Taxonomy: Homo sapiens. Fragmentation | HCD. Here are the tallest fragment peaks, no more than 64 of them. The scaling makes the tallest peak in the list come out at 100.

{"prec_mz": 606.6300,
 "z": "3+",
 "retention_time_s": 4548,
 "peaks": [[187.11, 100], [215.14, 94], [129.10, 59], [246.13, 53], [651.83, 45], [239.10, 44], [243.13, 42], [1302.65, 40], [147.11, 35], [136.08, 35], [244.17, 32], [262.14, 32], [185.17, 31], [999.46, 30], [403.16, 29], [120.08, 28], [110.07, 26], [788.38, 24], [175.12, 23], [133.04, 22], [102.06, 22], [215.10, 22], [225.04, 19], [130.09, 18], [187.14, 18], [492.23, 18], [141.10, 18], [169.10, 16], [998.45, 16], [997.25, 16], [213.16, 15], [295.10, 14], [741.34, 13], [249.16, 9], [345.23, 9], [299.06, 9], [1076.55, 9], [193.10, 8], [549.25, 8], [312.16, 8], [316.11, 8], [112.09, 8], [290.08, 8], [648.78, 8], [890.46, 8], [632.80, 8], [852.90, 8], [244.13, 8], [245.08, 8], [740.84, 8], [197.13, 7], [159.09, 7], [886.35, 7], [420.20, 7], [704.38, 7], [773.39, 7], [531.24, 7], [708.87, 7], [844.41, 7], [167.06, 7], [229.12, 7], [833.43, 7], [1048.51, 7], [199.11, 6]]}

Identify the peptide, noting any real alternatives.
LEC[Carbamidomethyl]LPEDKEVLTEDK
Match probability: 0.90

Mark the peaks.
* 147.11 = y1
* 262.14 = y2
* 492.23 = y4
* 704.38 = y6
* 833.43 = y7
* 1076.55 = y9
* 1302.65 = y11
* 651.83 = y11 2+
* 788.38 = y13 2+
* 852.90 = y14 2+
* 243.13 = b2
* 403.16 = b3
* 129.10 = y1-H2O
* 130.09 = y1-NH3
* 549.25 = b9-NH3 2+
* 215.14 = a2
* 102.06 = immonium E
* 133.04 = immonium C(cam)

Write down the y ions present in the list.
y1, y2, y4, y6, y7, y9, y11, y13 and y14.